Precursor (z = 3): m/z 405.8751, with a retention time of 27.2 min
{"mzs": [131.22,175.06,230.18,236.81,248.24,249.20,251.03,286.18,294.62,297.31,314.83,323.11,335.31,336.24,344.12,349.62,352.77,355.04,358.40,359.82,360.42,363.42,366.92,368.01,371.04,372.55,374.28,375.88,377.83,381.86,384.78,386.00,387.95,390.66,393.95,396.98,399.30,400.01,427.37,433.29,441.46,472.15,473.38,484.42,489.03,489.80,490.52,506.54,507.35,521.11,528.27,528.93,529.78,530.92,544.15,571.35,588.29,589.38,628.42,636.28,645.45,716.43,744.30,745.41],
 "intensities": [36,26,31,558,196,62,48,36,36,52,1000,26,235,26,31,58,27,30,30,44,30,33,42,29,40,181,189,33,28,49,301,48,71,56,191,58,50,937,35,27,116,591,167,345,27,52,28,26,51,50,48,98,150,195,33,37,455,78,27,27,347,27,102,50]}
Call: [TMT6plex]-TAADGVHC[Carbamidomethyl]R (prob. 0.99)
Mods: a TMT 6/10/11-plex tag on the N-terminus and carbamidomethylation on C8
Peak assignments: 175.06 (y1) | 335.31 (y2) | 472.15 (y3) | 236.81 (y3^2+) | 571.35 (y4) | 628.42 (y5) | 314.83 (y5^2+) | 588.29 (b4) | 645.45 (b5) | 744.30 (b6) | 441.46 (b7^2+) | 374.28 (a2) | 372.55 (y6^2+ or b6^2+) | 400.01 (parent-H2O^3+) | 589.38 (b4 13C) | 745.41 (b6 13C)

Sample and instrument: The biological material was derived from Paratrimastix pyriformis. Conditions of this sample: material: cells; tmt channels: differential centrifugation subcellular fractions (LOPIT). Peptides were produced with trypsin as the protease. The instrument in this experiment was Orbitrap Fusion; ions were fragmented by CID. MS2 resolution: low (0.5 m/z tolerance).